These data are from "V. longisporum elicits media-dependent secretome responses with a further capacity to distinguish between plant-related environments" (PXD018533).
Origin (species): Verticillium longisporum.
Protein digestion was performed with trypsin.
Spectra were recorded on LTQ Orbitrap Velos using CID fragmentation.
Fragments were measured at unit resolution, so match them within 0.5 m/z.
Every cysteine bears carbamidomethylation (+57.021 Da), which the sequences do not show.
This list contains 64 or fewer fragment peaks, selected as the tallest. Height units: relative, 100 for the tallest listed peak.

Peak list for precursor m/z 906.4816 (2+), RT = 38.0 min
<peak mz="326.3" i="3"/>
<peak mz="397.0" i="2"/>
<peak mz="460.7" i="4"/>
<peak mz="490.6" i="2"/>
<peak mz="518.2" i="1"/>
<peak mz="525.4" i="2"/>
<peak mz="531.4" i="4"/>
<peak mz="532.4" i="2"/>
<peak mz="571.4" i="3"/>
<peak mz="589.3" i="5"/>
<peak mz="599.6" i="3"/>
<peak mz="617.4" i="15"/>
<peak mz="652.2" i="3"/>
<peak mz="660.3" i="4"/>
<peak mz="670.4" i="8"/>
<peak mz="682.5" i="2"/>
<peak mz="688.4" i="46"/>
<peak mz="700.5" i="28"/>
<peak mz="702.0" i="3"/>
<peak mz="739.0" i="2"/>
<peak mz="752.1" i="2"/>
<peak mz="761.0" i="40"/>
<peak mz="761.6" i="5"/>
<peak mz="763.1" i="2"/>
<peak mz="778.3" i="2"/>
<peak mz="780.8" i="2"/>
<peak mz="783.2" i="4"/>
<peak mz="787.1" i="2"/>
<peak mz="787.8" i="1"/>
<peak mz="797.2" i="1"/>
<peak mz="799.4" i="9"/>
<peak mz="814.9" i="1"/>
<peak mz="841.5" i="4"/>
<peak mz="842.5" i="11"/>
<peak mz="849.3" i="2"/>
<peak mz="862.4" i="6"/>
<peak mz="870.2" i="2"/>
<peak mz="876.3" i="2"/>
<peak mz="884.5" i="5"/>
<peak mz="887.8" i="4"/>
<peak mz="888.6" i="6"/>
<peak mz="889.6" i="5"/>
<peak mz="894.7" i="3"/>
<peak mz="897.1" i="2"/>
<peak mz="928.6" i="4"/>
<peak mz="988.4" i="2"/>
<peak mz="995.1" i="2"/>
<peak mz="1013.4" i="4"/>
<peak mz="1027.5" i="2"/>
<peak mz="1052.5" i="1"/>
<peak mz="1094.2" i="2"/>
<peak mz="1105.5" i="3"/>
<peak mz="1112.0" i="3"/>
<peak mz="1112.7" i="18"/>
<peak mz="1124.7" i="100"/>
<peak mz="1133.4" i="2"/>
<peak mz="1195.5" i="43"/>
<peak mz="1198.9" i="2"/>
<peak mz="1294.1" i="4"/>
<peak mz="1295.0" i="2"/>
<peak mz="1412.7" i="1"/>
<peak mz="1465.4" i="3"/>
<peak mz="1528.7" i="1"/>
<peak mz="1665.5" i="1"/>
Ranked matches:
#1 AGYPEVAPVEVPAGQSIK (99%)
Mods: none; Theoretical neutral mass: 1810.9465 Da; Error: +1.2 ppm; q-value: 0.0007; Neutral mass: 1810.949 Da; Termini: one end was not made by the enzyme
Annotation: {"700.5": "y7", "799.4": "y8", "928.6": "y9", "1124.7": "y11", "1195.5": "y12", "761.0": "y15++", "842.5": "y16++", "617.4": "b6", "688.4": "b7", "884.5": "b9", "1013.4": "b10", "1112.7": "b11", "682.5": "y7-H2O", "670.4": "b7-H2O", "660.3": "a7"}